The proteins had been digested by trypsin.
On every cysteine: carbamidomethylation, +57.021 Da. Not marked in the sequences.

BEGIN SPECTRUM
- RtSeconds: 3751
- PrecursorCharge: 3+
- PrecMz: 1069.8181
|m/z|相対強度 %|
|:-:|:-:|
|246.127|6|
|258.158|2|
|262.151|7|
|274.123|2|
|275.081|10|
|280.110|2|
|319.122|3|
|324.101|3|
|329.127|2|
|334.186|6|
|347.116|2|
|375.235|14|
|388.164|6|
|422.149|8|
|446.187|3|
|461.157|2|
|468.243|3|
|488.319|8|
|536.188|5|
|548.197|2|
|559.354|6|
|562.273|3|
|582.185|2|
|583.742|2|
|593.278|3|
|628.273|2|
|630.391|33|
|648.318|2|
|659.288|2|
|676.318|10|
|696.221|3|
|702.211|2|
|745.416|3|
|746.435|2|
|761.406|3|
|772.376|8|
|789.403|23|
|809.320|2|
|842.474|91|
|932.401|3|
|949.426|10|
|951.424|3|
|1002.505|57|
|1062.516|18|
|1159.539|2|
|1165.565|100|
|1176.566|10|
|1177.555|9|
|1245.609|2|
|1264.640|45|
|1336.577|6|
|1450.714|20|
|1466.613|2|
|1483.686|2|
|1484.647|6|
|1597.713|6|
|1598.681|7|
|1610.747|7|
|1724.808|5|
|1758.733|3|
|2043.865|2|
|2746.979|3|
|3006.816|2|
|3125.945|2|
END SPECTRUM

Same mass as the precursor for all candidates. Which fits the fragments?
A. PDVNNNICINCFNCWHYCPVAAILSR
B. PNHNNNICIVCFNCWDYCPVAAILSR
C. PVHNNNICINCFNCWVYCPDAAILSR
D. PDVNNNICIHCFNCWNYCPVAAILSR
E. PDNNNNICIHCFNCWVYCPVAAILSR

Answer: C

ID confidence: 99%
Fragment assignments: y10+ at 1165.57; y8+ at 842.47; y9+ at 1002.51; y11+ at 1264.64; y6+ at 630.39; b7+ at 789.40; y12+ at 1450.71; b9+ at 1062.52; y3+ at 375.24; b6+ at 676.32; b10+ at 1176.57; b8+ at 949.43; int NC at 275.08; b10+ iso1 at 1177.56; b7-NH3+ at 772.38; y4+ at 488.32; int NCF at 422.15; y13+ at 1610.75; y2+ at 262.15; int NIC at 388.16; b11+ at 1336.58; y5+ at 559.35; int IC-CO at 246.13; b13+ at 1597.71; b3+ at 334.19; int NCFN at 536.19; y14+ at 1724.81; int CW-CO at 319.12; int CWV at 446.19; y7+ at 745.42; b8-NH3+ at 932.40; a7+ at 761.41; b5+ at 562.27; int YC at 324.10; int PDAAI at 468.24; b10-NH3+ at 1159.54; b12-NH3+ at 1466.61; b6-NH3+ at 659.29; b12+ at 1483.69; int CFNC at 582.19; int CW at 347.12; int IC at 274.12; int CINC at 548.20; int NCW at 461.16; a6+ at 648.32